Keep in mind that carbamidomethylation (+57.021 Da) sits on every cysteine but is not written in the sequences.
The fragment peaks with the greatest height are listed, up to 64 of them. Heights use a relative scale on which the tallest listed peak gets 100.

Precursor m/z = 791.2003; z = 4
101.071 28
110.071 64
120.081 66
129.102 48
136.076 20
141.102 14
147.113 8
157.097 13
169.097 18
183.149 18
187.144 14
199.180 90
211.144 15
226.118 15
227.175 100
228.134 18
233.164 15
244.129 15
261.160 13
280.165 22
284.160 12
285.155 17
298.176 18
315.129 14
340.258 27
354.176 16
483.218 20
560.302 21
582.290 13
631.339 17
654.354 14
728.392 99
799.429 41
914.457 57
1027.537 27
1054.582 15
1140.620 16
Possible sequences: {"LLLFSPSVVNLGTPLSVGVQLLDAPAGQEVK": 0.90}
Modified residues: none
Elemental formula: C145H241N35O43
Theoretical neutral mass: 3160.7748 Da
Mass error: -0.8 ppm
Explained intensity: 88%
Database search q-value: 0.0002
Order not fixed by the main ion series: F4-Q20, G27-V30
Marked peaks: 147.11: y1; 560.30: y5; 631.34: y6; 728.39: y7; 799.43: y8; 914.46: y9; 1027.54: y10; 1140.62: y11; 227.18: b2; 340.26: b3; 129.10: y1-H2O; 199.18: a2; 141.10: int. AP-CO; 157.10: int. VG; 169.10: int. AP; 183.15: int. PL-CO; 211.14: int. PL; 226.12: int. PAG; 228.13: int. NL; 233.16: int. LF-CO; 244.13: int. SVG; 261.16: int. LF; 280.17: int. PLS-H2O; 284.16: int. PSV; 285.16: int. NLG; 298.18: int. PLS; 315.13: int. GQE; 354.18: int. PAGQ; 483.22: int. PAGQE; 582.29: int. PAGQEV; 101.07: Imm-Q; 120.08: Imm-F

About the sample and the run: Derived from Rattus norvegicus. The study defines the protein composition of scent marks deposited by female rats and compares it with voided urine and clitoral gland extracts to identify the tissue origin of scent proteins. Samples come from Brown Norway and Wistar Han laboratory females and from wild-caught females, and were analysed by label-free quantitative proteomics. Digested with trypsin.